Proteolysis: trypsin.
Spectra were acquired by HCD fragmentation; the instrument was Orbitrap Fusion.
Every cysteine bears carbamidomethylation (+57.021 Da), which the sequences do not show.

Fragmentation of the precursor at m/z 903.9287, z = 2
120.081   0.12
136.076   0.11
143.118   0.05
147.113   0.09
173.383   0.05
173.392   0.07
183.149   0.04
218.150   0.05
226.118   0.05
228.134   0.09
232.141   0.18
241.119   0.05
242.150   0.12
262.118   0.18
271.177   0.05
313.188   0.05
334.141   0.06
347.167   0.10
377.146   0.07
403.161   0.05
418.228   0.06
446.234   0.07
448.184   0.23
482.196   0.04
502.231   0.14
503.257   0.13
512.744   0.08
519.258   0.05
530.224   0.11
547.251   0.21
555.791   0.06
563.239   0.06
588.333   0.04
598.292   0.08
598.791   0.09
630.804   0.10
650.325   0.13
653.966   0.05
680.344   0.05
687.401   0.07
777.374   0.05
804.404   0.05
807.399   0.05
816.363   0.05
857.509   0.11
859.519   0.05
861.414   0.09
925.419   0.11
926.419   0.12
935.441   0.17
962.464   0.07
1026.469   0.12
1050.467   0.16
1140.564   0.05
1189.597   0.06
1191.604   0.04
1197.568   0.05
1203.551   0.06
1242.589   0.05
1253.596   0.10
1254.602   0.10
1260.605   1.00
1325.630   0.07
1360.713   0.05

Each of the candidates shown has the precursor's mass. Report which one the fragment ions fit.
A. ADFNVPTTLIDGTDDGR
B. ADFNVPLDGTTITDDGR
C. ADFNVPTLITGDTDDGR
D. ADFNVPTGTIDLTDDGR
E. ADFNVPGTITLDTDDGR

ADFNVPLDGTTITDDGR, candidate B. The b and y ions that match come to 9 for A, 12 for B, 9 for C, 9 for D and 9 for E.

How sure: confident, 99%
Annotated peaks: 232.141 (y2+), 347.167 (y3+), 563.239 (y5+), 777.374 (y7+), 935.441 (y9+), 1050.467 (y10+), 1260.605 (y12+), 630.804 (y12++), 680.344 (y13++), 334.141 (b3+), 448.184 (b4+), 547.251 (b5+), 1242.589 (y12-H2O+), 530.224 (b5-NH3+), 519.258 (a5+), 262.118 (internal-FN), 377.146 (internal-DFN), 120.081 (immonium F)